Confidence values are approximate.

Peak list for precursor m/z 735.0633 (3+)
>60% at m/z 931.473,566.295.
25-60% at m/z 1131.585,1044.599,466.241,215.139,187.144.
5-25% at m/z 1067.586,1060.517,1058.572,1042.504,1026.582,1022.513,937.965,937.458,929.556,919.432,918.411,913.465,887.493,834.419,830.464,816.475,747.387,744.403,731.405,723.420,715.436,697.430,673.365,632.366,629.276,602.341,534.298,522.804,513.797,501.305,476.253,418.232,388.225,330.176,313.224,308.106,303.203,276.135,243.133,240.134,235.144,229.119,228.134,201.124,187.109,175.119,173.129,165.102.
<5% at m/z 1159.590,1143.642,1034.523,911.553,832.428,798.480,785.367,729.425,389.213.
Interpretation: TLTGKTITLDVEPSDTIDGVK (almost certain)
PTMs: none | Monoisotopic mass: 2202.1631 Da | Matched intensity: 51% | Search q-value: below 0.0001
Ion assignments: y3+ = 303.203; y4+ = 418.232; y6+ = 632.366; y7+ = 747.387; y8+ = 834.419; y9+ = 931.473; y9++ = 466.241; y10+ = 1060.517; y11+ = 1159.590; b2+ = 215.139; b5+ = 501.305; b6+ = 602.341; b7+ = 715.436; b8+ = 816.475; b9+ = 929.556; b10+ = 1044.599; b10++ = 522.804; b11+ = 1143.642; y9-H2O+ = 913.465; y10-H2O+ = 1042.504; b7-H2O+ = 697.430; b8-H2O+ = 798.480; b9-H2O+ = 911.553; b10-H2O+ = 1026.582; b10-H2O++ = 513.797; a2+ = 187.144; LD-CO internal = 201.124; LD internal = 229.119; PSDTID internal = 629.276

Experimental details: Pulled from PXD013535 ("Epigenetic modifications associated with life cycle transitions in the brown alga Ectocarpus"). The sample under study is from Ectocarpus siliculosus. Histones acid-extracted from isolated nuclei, TCA-precipitated, separated on 14% SDS-PAGE; bands excised and digested with trypsin/LysC (or chymotrypsin, ArgC, elastase); nanoLC-MS/MS on Q Exactive HF-X or TripleTOF 6600, Mascot search. Sample conditions: strain: Ec32; material: histones from isolated nuclei; extract: acid-extracted histones, SDS-PAGE gel band, protease digest. The digestion used trypsin. Note that the data were acquired on Q Exactive HF-X with HCD fragmentation.